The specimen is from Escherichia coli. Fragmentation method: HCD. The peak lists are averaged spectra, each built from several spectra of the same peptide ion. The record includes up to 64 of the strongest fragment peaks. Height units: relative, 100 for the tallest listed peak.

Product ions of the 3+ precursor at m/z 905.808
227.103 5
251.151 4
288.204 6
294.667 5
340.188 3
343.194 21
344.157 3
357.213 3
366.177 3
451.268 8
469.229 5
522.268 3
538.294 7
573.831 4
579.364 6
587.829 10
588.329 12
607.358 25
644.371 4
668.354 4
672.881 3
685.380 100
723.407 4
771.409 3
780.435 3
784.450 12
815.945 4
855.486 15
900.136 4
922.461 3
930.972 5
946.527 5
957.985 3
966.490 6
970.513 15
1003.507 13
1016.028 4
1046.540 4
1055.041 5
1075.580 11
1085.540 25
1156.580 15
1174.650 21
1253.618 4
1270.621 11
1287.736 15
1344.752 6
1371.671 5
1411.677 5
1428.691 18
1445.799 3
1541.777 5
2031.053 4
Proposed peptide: LKDLHPELEVIGTNADDAVPHYLR
Reliability: almost certain
Other candidates: none close
Modified residues: none; Formula: C121H191N33O38; Calculated mass: 2714.4028 Da; Matched intensity: 92%; Backbone bonds with an ion: 16 of 23; Protein's organism: Escherichia coli; Residues whose order the peaks leave open: L1-D3, L4-H5, P6-E9, L23-R24
Fragment ions:
- 685.380: y5
- 607.358: b5
- 1085.540: y9
- 343.194: y5++
- 1174.650: b10
- 1428.691: y13
- 1156.580: y10
- 1287.736: b11
- 970.513: y8
- 855.486: y7
- 588.329: y4
- 784.450: y6
- 1075.580: b9
- 1270.621: y11
- 587.829: b10++
- 451.268: y3
- 538.294: b9++
- 966.490: b18++
- 579.364: a5
- 288.204: y2
- 1344.752: b12
- 469.229: int PELE
- 1055.041: y19++
- 1371.671: y12
- 227.103: int PE
- 1541.777: y14
- 294.667: y4++
- 930.972: b17++
- 1016.028: b19++
- 815.945: b15++
- 2031.053: b19
- 644.371: b11++
- 723.407: b13++
- 668.354: y5-NH3
- 900.136: p-NH3+++
- 251.151: int LH
- 957.985: b18-NH3++
- 1445.799: b13
- 340.188: b3-NH3
- 672.881: b12++
- 922.461: b17-NH3++
- 780.435: b14++
- 366.177: int DLH
- 344.157: int GTNA
- 357.213: b3